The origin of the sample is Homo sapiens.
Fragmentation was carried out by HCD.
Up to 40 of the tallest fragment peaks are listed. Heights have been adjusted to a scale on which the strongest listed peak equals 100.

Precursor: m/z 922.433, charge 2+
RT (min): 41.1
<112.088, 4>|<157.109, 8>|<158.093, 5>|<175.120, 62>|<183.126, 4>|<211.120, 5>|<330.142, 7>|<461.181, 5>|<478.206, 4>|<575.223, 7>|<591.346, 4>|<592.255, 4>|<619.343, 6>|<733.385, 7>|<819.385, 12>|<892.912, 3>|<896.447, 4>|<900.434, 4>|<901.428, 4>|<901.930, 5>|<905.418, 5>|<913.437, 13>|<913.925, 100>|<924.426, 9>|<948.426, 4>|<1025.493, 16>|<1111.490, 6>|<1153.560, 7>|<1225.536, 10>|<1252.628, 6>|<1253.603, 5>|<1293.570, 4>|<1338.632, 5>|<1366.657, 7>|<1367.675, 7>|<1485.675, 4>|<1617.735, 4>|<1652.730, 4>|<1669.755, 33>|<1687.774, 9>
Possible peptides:
1) RAMFINYEQVNMGDR	0.99
Mods: none; Share of listed intensity explained: 87%; Cleavages seen: 11 of 14; Taxon: Homo sapiens; Precursor neutral mass: 1842.851 Da; Order not fixed by the main ion series: A2-M3, M12-D14
Marked peaks:
ion	m/z
imm(R-NH3)	112.088
y1-H2O	157.109
y1-NH3	158.093
y1	175.120
b2-NH3	211.120
y3-NH3	330.142
y4-NH3	461.181
y4	478.206
y5-NH3	575.223
a5	591.346
y5	592.255
b5	619.343
b6	733.385
y7	819.385
b7	896.447
precursor-H2O++	913.437
precursor-NH3++	913.925
y8	948.426
b8	1025.493
y9	1111.490
b9	1153.560
y10	1225.536
b10	1252.628
y11	1338.632
b11	1366.657
y12	1485.675
b14-NH3	1652.730
b14	1669.755
y14	1687.774